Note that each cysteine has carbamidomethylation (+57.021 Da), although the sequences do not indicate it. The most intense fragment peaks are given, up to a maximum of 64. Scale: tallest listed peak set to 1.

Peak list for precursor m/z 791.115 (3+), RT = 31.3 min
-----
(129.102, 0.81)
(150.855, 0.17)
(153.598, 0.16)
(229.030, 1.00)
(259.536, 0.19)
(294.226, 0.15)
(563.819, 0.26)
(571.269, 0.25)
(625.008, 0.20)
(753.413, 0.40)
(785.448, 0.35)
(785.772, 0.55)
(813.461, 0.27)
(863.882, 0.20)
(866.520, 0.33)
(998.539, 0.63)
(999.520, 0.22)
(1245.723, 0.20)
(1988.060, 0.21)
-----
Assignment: KIATPRGAAPPGQKGQANATRIPA (low)
Observed mass: 2370.323 Da
Annotated peaks:
| m/z | ion |
|---|---|
| 813.46 | y8 |
| 998.54 | y10 |
| 563.82 | y11²⁺ |
| 753.41 | y15²⁺ |
| 866.52 | b9 |
| 785.45 | p-NH3³⁺ |

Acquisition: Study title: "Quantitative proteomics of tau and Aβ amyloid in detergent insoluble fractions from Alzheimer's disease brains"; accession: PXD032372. The sample under study is from Homo sapiens. Sample details: material: frontal cortex; clinical group: Alzheimer's disease. Proteins were cut into peptides with Lys-N. Instrument: Orbitrap Eclipse; fragmentation: HCD.